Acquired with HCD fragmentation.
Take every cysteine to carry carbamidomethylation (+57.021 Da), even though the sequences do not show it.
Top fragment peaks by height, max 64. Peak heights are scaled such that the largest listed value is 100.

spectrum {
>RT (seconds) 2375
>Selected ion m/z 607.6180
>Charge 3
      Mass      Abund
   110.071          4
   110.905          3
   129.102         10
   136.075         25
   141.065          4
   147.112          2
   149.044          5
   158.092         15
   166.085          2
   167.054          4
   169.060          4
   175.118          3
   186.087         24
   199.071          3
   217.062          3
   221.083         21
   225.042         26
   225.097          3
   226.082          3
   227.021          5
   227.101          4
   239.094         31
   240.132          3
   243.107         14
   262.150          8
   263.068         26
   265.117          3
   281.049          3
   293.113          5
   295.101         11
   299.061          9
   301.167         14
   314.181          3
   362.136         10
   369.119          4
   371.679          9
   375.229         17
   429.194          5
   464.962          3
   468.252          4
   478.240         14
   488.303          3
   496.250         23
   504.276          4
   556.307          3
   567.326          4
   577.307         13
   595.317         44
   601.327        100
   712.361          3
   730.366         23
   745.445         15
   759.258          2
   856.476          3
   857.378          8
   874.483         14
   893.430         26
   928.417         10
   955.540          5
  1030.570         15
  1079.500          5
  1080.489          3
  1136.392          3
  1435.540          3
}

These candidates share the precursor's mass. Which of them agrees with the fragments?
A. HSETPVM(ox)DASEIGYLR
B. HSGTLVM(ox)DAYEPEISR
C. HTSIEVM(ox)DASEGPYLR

Candidate B, HSGTLVM(ox)DAYEPEISR. The b and y ions that match come to 2 for A, 16 for B and 1 for C.

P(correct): 0.99
Peak labels: 110.071 -> imm H, 136.075 -> imm Y, 158.092 -> y1-NH3, 175.118 -> y1, 225.097 -> b2, 227.101 -> internal EP, 262.150 -> y2, 263.068 -> internal M(ox)D, 265.117 -> internal YE-CO, 293.113 -> internal YE, 301.167 -> y5²⁺, 362.136 -> internal VM(ox)D, 371.679 -> b7²⁺, 375.229 -> y3, 429.194 -> b8²⁺, 468.252 -> a5, 478.240 -> b5-H2O, 496.250 -> b5, 504.276 -> y4, 567.326 -> a6, 577.307 -> b6-H2O, 595.317 -> b6, 601.327 -> y5, 712.361 -> y6-H2O, 730.366 -> y6, 857.378 -> b8, 893.430 -> y7, 928.417 -> b9, 1079.500 -> y9